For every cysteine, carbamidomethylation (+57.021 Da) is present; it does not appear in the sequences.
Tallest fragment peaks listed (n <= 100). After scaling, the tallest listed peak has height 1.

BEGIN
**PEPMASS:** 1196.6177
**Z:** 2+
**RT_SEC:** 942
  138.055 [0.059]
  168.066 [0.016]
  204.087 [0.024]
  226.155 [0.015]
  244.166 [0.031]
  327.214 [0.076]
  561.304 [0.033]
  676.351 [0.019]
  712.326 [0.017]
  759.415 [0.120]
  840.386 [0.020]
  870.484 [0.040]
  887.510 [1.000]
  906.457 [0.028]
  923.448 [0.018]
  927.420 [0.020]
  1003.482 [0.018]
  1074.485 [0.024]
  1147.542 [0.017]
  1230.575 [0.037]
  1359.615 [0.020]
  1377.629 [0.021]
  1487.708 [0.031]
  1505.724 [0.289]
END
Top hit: YVSFVDESHIRMVDQQLLGR [very weak]
Measured neutral mass: 2391.221 Da
Peak annotations:
y3-H2O	327.214
b7	840.386
b8	927.420

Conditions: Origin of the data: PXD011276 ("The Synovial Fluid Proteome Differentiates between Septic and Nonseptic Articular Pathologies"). Species: Equus caballus. Sample conditions: material: synovial fluid; health: healthy; collection: post mortem, abattoir; extract: ProteoMiner low-abundance protein enrichment, on-bead tryptic digest. Digestion protease: trypsin. The data come from Q Exactive.